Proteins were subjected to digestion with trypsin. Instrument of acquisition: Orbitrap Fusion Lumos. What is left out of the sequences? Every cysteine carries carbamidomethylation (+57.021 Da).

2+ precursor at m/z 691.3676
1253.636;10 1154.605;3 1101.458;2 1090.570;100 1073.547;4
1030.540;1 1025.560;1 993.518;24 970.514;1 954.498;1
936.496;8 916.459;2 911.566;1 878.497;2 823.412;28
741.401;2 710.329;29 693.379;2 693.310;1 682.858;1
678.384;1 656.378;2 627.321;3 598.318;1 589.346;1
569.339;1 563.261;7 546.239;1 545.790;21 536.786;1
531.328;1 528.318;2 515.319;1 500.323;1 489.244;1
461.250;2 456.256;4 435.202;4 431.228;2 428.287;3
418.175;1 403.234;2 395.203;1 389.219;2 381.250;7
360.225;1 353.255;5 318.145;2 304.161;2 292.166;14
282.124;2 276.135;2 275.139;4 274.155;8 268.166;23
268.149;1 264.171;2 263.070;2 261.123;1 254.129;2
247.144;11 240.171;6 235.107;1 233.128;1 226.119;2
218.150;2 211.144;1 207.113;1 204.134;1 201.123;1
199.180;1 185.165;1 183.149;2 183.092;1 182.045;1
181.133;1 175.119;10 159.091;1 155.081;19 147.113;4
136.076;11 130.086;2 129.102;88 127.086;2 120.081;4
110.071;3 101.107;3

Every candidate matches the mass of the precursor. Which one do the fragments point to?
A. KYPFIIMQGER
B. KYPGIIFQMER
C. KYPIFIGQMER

KYPGIIFQMER, candidate B.

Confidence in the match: 0.99
Identified fragments:
* 1090.570 = y9
* 710.329 = y5
* 823.412 = y6
* 993.518 = y8
* 268.166 = int PGI
* 545.790 = y9++
* 155.081 = int PG
* 292.166 = b2
* 136.076 = immonium Y
* 175.119 = y1
* 1253.636 = y10
* 274.155 = b2-H2O
* 936.496 = y7
* 563.261 = y4
* 381.250 = int PGII
* 275.139 = b2-NH3
* 435.202 = y3
* 120.081 = immonium F
* 1073.547 = y9-NH3
* 101.107 = a1
* 627.321 = y10++
* 127.086 = int PG-CO
* 528.318 = int PGIIF
* 318.145 = int YPG
* 389.219 = b3
* 304.161 = y2
* 264.171 = a2
* 431.228 = int YPGI
* 656.378 = int PGIIFQ
* 276.135 = int FQ
* 233.128 = int YP-CO
* 546.239 = y4-NH3
* 418.175 = y3-NH3
* 261.123 = int YP
* 682.858 = p-NH3++
* 536.786 = y9-H2O++